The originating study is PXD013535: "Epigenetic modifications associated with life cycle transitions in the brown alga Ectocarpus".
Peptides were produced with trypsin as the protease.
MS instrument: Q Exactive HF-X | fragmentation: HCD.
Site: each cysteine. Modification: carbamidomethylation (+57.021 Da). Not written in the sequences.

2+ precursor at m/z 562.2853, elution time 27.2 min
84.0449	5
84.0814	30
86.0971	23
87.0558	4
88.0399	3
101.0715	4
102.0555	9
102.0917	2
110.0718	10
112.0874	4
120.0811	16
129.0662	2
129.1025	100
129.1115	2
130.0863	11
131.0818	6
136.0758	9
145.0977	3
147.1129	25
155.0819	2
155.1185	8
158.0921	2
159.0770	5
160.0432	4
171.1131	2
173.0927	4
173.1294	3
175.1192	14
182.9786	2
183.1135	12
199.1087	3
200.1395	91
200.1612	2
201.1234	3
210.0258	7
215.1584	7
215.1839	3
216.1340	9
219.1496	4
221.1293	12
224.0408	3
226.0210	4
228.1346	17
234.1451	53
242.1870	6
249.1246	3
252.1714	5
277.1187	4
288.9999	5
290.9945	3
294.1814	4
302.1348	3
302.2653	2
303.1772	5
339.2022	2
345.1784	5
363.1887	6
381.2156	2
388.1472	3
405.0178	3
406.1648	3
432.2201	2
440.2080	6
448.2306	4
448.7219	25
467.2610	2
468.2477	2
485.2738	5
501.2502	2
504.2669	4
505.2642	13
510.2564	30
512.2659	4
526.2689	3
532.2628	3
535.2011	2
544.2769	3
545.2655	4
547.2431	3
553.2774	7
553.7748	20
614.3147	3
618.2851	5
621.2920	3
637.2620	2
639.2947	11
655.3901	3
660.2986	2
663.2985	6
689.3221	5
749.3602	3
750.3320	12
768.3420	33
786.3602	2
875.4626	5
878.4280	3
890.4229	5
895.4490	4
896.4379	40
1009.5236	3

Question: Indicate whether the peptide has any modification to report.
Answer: Yes; deamidation on Q4.

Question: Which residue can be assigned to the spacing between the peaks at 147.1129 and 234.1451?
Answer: For a gap of 87.0322, the match is serine (S), with residue mass 87.0320.

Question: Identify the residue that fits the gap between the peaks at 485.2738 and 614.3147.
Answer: Delta = 129.0409; match: glutamate (E) (residue mass 129.0426).

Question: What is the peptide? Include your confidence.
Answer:
- NLKQ[Deamidated]EFESK (0.99)

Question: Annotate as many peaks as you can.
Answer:
147.1129 → y1
234.1451 → y2
363.1887 → y3
510.2564 → y4
639.2947 → y5
768.3420 → y6
896.4379 → y7
448.7219 → y7^2+
1009.5236 → y8
505.2642 → y8^2+
228.1346 → b2
485.2738 → b4
614.3147 → b5
890.4229 → b7
129.1025 → y1-H2O
130.0863 → y1-NH3
216.1340 → y2-H2O
345.1784 → y3-H2O
621.2920 → y5-H2O
750.3320 → y6-H2O
878.4280 → y7-H2O
440.2080 → y7-NH3^2+
339.2022 → b3-NH3
467.2610 → b4-H2O
468.2477 → b4-NH3
87.0558 → a1
200.1395 → a2
553.2774 → prec-H2O^2+
553.7748 → prec-NH3^2+
242.1870 → internal LK
249.1246 → internal EF-CO
277.1187 → internal EF
535.2011 → internal Q[Deamidated]EFE
84.0449 → E-H2O immonium
84.0814 → K-NH3 immonium
86.0971 → L/I immonium
102.0555 → E immonium
120.0811 → F immonium

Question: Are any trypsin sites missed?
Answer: 1, namely after K3.

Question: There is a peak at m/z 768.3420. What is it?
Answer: You are looking at y6 at m/z 768.3420, which corresponds to the last 6 residues (QEFESK), charge 1+.

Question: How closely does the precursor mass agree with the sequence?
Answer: Compared with the calculated m/z (562.2851), the error amounts to +0.3 ppm.